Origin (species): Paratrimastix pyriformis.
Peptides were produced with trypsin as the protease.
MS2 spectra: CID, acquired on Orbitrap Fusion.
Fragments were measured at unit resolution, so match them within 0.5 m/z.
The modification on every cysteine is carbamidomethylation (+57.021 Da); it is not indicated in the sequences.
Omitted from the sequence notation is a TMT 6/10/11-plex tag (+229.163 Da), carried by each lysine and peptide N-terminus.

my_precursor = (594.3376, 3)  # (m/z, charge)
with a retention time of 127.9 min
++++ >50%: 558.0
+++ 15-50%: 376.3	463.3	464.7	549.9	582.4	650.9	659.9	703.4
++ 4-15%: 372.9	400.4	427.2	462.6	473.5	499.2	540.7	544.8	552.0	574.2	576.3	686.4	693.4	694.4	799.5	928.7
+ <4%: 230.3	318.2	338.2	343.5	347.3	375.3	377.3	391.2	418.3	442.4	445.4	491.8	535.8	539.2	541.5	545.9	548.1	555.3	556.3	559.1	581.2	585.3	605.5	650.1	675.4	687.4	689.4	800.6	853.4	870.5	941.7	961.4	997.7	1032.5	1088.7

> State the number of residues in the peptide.
Residue count: 11.

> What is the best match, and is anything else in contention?
IVLMLECTESK (confidence 0.99)

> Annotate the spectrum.
m/z 463.3: y2
m/z 650.9: b9-H2O(2+)
m/z 703.4: b10(2+)
m/z 376.3: y1
m/z 659.9: b9(2+)
m/z 464.7: b6(2+)
m/z 928.7: b6
m/z 799.5: b5
m/z 427.2: y5(2+)
m/z 686.4: b4
m/z 693.4: y4
m/z 544.8: b7(2+)
m/z 400.4: b5(2+)
m/z 418.3: y5-H2O(2+)
m/z 1088.7: b7
m/z 347.3: y4(2+)
m/z 555.3: b3
m/z 491.8: y6(2+)
m/z 853.4: y5
m/z 377.3: y1 13C
m/z 800.6: b5 13C
m/z 687.4: b4 13C

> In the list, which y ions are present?
y1, y2, y4, y5 and y6.

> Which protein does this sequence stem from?
Ribosomal protein L36A (PAPYR_417, A0ABQ8UYG6), residues 187 to 197.